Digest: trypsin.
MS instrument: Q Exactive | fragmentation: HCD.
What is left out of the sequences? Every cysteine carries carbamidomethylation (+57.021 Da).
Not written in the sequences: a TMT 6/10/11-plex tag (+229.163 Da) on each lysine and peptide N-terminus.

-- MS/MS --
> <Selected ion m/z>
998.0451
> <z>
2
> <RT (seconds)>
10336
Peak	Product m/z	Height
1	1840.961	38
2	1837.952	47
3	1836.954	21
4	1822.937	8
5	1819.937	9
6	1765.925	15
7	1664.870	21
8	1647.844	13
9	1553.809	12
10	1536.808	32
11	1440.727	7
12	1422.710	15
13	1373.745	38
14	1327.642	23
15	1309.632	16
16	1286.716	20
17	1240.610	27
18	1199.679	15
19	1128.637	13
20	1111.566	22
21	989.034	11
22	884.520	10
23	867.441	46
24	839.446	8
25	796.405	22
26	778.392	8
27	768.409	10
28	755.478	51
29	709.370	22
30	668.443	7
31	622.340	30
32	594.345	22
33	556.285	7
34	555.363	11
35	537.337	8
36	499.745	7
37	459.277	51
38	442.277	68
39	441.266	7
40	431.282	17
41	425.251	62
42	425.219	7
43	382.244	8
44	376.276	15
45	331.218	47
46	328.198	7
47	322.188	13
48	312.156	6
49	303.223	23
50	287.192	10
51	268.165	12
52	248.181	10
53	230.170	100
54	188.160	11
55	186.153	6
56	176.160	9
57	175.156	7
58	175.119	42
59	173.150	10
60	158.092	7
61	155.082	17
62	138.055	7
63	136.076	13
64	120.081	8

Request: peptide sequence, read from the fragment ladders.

At charge 2+, a precursor m/z of 998.0451 gives a neutral mass of 1994.076 Da.

Stepping through the y ions from the C-terminus, beginning from water plus a proton (19.018):
y1 175.119: +156.101 = R
y ion 442.277: +267.158 = a stretch that the mass alone does not identify
y ion 555.363: +113.086 = L/I
y ion 668.443: +113.080 = L/I
y ion 755.478: +87.035 = S
y ion 884.520: +129.042 = E
y ion 1128.637: +244.117 = possibly F + P, or L/I + M
y ion 1199.679: +71.042 = A
y ion 1286.716: +87.037 = S
y ion 1373.745: +87.029 = S
y ion 1536.808: +163.063 = Y
y ion 1664.870: +128.062 = Q
From the final y ion to the whole peptide (MH+): 330.21 = T with the terminal +229.16

From a start of one proton (1.007), the b ions read from the N-terminal end:
b1 331.218: +330.211 = T with the terminal +229.16
b2 459.277: +128.059 = Q
b3 622.340: +163.063 = Y
b4 709.370: +87.030 = S
b5 796.405: +87.035 = S
b6 867.441: +71.036 = A
b8 1111.566: +244.125 = possibly F + P, or L/I + M
b9 1240.610: +129.044 = E
b10 1327.642: +87.032 = S
b11 1440.727: +113.085 = L/I
b12 1553.809: +113.082 = L/I

So far the sequence reads TQYSSA[244.125]ESLL[267.158]R, with masses in place of the unread parts. L is written for L/I.

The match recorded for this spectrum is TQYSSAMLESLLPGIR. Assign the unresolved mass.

244.125 = ML (calculated 244.125)
267.158 = PGI (calculated 267.158)
Total: 1994.071 Da calculated, 1994.076 Da from the precursor.

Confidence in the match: 99%
Annotation: 136.076 (Imm-Y); 155.082 (internal-PG); 158.092 (y1-NH3+); 175.119 (y1+); 230.170 (whole tag); 268.165 (internal-LPG); 303.223 (a1+); 328.198 (y3-NH3+); 331.218 (b1+); 425.251 (y4-NH3+); 431.282 (a2+); 441.266 (b2-H2O+); 442.277 (y4+); 459.277 (b2+); 555.363 (y5+); 594.345 (a3+); 622.340 (b3+); 668.443 (y6+); 709.370 (b4+); 755.478 (y7+); 768.409 (a5+); 778.392 (b5-H2O+); 796.405 (b5+); 839.446 (a6+); 867.441 (b6+); 884.520 (y8+); 989.034 (precursor-H2O++); 1111.566 (b8+); 1128.637 (y10+); 1199.679 (y11+); 1240.610 (b9+); 1286.716 (y12+); 1309.632 (b10-H2O+); 1327.642 (b10+); 1373.745 (y13+); 1422.710 (b11-H2O+); 1440.727 (b11+); 1536.808 (y14+); 1553.809 (b12+); 1647.844 (y15-NH3+); 1664.870 (y15+)